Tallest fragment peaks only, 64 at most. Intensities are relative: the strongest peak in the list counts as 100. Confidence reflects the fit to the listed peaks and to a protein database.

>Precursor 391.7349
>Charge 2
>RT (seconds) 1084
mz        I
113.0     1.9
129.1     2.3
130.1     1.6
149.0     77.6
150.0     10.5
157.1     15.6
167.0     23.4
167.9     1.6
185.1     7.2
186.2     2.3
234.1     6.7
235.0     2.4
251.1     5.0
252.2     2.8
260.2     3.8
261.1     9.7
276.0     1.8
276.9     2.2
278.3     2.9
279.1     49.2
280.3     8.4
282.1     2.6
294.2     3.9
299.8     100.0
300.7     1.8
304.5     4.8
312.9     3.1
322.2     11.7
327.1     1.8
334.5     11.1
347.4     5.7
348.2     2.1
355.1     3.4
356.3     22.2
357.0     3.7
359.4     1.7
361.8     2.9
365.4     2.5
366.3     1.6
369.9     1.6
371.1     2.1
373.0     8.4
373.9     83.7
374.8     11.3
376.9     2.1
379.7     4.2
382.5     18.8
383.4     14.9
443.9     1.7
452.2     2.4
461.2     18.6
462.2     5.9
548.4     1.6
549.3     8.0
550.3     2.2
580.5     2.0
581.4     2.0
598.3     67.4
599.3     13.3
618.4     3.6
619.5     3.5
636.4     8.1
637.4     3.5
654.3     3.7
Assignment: ALHNLSK, probability 99%
Modifications: none
Calculated mass: 781.4446 Da
Precursor mass error: +13.5 ppm
Intensity explained: 45%
Backbone bonds with an ion: 5 of 6
Order not fixed by the main ion series: N4-L5
Annotation: 234.1 = y2+, 461.2 = y4+, 598.3 = y5+, 299.8 = y5++, 356.3 = y6++, 185.1 = b2+, 322.2 = b3+, 549.3 = b5+, 636.4 = b6+, 129.1 = y1-H2O+, 167.0 = b2-H2O+, 618.4 = b6-H2O+, 157.1 = a2+, 294.2 = a3+, 462.2 = y4+ 13C, 550.3 = b5+ 13C, 599.3 = y5+ 13C, 637.4 = b6+ 13C

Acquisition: Sample details: organism: Azotobacter chroococcum; strain: NCIMB 8003; material: cells. Peptides were generated by digestion with trypsin. Spectra were recorded on Orbitrap Fusion using CID fragmentation. Fragment m/z values are accurate only to about 0.5.